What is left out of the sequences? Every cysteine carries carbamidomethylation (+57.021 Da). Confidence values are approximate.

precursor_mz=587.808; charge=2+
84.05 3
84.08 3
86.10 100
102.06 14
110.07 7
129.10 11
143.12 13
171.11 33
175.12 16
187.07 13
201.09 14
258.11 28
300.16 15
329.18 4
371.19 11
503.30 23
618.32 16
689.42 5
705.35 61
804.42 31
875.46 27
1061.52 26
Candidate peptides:
#1 IGEAVSDASGLR, 0.99
PTMs: none
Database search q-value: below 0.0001
Stretches of unproven order: A8-L11
Peak assignments:
* 86.10 = L/I immonium
* 705.35 = y7
* 171.11 = b2
* 804.42 = y8
* 258.11 = internal-GEA
* 875.46 = y9
* 1061.52 = y11
* 503.30 = y5
* 175.12 = y1
* 618.32 = y6
* 300.16 = b3
* 102.06 = E immonium
* 201.09 = internal-EA
* 143.12 = a2
* 187.07 = internal-GE
* 371.19 = b4
* 329.18 = internal-ASGL
* 84.05 = E-H2O immonium

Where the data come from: Sample organism: Microbacterium sp. The peptides result from digestion with trypsin. The mass spectrometer used for acquisition was Q Exactive HF.